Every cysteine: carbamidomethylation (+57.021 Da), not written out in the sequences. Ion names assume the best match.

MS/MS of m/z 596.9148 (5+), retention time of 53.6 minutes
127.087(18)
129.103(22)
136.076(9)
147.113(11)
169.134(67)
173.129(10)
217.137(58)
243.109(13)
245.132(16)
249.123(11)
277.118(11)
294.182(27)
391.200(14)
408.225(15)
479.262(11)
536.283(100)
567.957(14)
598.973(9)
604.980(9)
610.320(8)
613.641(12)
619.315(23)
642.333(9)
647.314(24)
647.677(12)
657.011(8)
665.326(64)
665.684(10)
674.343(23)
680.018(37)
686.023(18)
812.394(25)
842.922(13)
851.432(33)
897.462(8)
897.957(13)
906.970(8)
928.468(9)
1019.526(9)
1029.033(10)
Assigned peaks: y(1) (147.11), y(2) (294.18), y(3) (408.23), y(4) (479.26), y(5) (536.28), y(6) (665.33), y(7) (812.39), b(2) (245.13), b(10)++ (610.32), b(14)++ (842.92), b(15)++ (928.47), b(15)+++ (619.32), b(16)+++ (657.01), b(17)+++ (686.02), y(1)-H2O (129.10), y(3)-NH3 (391.20), y(6)-H2O (647.31), b(17)-H2O++ (1019.53), a(2) (217.14), int GAN (243.11), int FE-CO (249.12), int FE (277.12)
ID: LMSFRPIKMDAQEHK[Carbamyl]ISLFEGANFK
How sure: good, 85%
Not ruled out: none of these - speculative, 15%
Mods: carbamylation on K15; Elemental formula: C134H210N36O37S2; Monoisotopic mass: 2979.5099 Da; Matched intensity: 62%; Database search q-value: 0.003; From protein: Beta-crystallin B1 (CRYBB1, P53674); Residues: 136-160; Taxon: Homo sapiens; Order not shown by the fragments: L1-M2, S3-D10, A11-H14

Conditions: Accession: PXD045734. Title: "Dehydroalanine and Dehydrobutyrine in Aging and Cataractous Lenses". Sample: Homo sapiens. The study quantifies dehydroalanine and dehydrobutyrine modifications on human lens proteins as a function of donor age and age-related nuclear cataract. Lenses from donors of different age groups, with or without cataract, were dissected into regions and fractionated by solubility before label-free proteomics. Sample details: material: lens fiber cells; extract: urea-soluble fraction; lens region: inner nucleus. The protease used was trypsin. Note that the data were acquired on Q Exactive with HCD fragmentation.